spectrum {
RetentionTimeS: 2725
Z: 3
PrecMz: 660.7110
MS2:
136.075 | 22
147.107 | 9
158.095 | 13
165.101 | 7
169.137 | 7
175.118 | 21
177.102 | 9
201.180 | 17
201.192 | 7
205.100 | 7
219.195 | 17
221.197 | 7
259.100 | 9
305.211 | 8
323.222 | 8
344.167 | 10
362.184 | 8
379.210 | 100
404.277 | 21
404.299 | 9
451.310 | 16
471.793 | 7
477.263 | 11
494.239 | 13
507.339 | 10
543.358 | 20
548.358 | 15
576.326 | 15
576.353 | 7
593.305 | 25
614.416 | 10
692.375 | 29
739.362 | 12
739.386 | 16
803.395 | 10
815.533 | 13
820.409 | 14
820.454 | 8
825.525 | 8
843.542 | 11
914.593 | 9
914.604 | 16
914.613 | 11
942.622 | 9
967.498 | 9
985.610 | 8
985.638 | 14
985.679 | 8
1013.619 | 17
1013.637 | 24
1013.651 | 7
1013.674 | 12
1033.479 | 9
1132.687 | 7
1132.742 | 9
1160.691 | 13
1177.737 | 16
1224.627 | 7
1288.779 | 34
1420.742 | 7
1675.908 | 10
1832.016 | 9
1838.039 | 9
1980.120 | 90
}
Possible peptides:
- (itraq8)-VRPVSVAFQVVDGFR: 99%
Calculated monoisotopic mass: 1979.1259 Da
Error: -7.4 ppm
Explained intensity: 42%
Neutral mass: 1979.111 Da
Specificity: one end was not made by the enzyme
Peak identities: 158.095 y1-NH3; 175.118 y1; 305.211 tag ion; 362.184 y3-NH3; 379.210 y3; 404.277 b1; 494.239 y4; 543.358 b2-NH3; 593.305 y5; 692.375 y6; 803.395 y7-NH3; 825.525 b5-H2O; 843.542 b5; 914.613 a6; 942.622 b6; 967.498 y8; 1013.637 b7; 1160.691 b8; 1224.627 y11; 1288.779 b9; 1420.742 y13

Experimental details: The sample originates from Arachis hypogaea. Sample details: run type: fraction series; material: shell; extract: high-pH reversed-phase peptide fraction; itraq channels: mixed treatment conditions. Enzymatic digestion was performed using trypsin. Note that the instrument was TripleTOF 5600.